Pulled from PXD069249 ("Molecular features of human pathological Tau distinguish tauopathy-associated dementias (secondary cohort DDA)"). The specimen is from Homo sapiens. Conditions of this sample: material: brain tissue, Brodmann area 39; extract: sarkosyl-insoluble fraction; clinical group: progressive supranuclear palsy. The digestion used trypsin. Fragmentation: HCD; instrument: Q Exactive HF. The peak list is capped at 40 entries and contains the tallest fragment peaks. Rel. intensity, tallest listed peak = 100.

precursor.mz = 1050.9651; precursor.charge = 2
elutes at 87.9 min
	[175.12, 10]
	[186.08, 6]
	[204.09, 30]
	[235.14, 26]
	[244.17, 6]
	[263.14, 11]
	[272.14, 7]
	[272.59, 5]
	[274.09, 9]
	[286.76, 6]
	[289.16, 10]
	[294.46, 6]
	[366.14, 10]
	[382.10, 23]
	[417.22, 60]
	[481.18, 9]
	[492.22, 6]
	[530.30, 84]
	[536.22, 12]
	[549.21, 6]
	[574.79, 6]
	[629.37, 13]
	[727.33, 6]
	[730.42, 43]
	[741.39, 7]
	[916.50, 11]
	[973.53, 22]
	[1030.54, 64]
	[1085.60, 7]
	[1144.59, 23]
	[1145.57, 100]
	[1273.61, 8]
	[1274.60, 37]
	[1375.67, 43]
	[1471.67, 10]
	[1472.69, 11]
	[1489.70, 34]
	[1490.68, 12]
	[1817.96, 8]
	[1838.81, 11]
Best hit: VYCDMNTEN(+0.98)GGWTVIQNR
Conf.: 98%
Modified residues: deamidation on N9
Molecular formula: C88H133N25O31S2
Calculated mass: 2099.9041 Da
Precursor mass error: +5.5 ppm
Intensity explained: 78%
Cleavages seen: 15 of 17
Protein: Fibrinogen beta chain (FGB, P02675)
Taxon: Homo sapiens
Observed mass: 2099.916 Da
Fragment annotation: 175.12 y1, 235.14 a2, 263.14 b2, 272.14 y2-NH3, 289.16 y2, 382.10 int. YCD, 417.22 y3, 481.18 b4, 530.30 y4, 629.37 y5, 730.42 y6, 916.50 y7, 973.53 y8, 1030.54 y9, 1145.57 y10, 1274.60 y11, 1375.67 y12, 1471.67 y13-H2O, 1472.69 y13-NH3, 1489.70 y13, 1838.81 y16